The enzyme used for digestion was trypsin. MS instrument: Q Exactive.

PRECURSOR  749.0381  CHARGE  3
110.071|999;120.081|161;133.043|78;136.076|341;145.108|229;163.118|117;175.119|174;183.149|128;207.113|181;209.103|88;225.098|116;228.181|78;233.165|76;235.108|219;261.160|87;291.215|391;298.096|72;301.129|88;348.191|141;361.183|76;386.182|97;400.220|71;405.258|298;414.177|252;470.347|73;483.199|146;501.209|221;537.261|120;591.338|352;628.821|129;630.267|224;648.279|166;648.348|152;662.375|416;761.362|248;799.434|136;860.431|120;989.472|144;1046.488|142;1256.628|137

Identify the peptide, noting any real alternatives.
[Acetyl]-AYHSFLVEPISC[Carbamidomethyl]HAWNK[iTRAQ4plex] (99%)

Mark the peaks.
110.071  immonium H
120.081  immonium F
133.043  immonium C(cam)
136.076  immonium Y
145.108  whole tag
207.113  int(SF-CO)
209.103  int(HA)
225.098  int(HS)
233.165  int(FL-CO)
235.108  int(SF)
261.160  int(FL)
291.215  y1
298.096  int(C[Carbamidomethyl]H)
301.129  int(YH)
348.191  int(SFL)
386.182  a3
400.220  y5++
405.258  y2
414.177  b3
483.199  b4-H2O
501.209  b4
591.338  y3
628.821  y9++
630.267  b5-H2O
648.279  b5
662.375  y4
761.362  b6
799.434  y5
860.431  b7
989.472  b8
1046.488  y7
1256.628  y9

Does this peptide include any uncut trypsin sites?
There are none.

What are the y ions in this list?
y1, y2, y3, y4, y5, y7 and y9.